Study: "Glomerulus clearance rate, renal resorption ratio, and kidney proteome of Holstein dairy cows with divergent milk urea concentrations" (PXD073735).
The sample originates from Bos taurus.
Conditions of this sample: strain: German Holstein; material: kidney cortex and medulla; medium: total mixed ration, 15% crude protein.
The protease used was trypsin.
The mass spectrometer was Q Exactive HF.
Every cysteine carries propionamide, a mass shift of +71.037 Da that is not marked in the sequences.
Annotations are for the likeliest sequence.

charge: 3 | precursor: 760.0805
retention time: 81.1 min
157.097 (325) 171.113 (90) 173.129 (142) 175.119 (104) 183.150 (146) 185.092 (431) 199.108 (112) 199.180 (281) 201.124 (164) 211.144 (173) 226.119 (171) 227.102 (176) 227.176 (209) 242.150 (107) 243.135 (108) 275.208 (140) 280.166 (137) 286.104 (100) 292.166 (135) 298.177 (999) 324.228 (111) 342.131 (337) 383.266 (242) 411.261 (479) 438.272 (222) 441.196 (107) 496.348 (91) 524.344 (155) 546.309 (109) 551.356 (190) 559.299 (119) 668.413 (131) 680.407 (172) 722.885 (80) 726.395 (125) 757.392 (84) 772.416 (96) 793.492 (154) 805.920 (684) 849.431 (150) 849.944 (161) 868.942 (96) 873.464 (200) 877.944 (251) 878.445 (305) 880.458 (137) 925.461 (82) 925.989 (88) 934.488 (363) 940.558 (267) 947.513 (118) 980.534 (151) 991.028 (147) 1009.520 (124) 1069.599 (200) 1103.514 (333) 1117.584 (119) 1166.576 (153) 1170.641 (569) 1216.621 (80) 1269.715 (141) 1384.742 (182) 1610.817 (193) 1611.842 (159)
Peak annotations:
157.10 a2
171.11 internal LG
173.13 internal VT-28
183.15 internal PI-28
185.09 b2
199.11 internal PE-28
199.18 internal II-28
201.12 internal VT
211.14 internal PI
227.10 internal PE
227.18 internal II
243.14 internal LE
275.21 y2
280.17 b3-18
292.17 internal YK
298.18 b3
324.23 internal PII
342.13 internal PED
383.27 a4
411.26 b4
438.27 y3
441.20 internal PEDV
496.35 a5
524.34 b5
551.36 y4
680.41 y5
757.39 y12^2+
793.49 y6
805.92 y13^2+
849.43 y14^2+
868.94 y15-18^2+
877.94 y15^2+
878.45 y15^2+ 13C
934.49 y16^2+
940.56 y7
991.03 y17^2+
1009.52 b10
1069.60 y8
1170.64 y9
1269.72 y10
1384.74 y11
1610.82 y13
Putative IDs:
#1 SPIILGSPEDVTEFLEIYKK (99%)
Theoretical neutral mass: 2277.2144 Da
Explained intensity: 77%
Cleavages seen: 17 of 19
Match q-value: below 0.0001
Precursor neutral mass: 2277.220 Da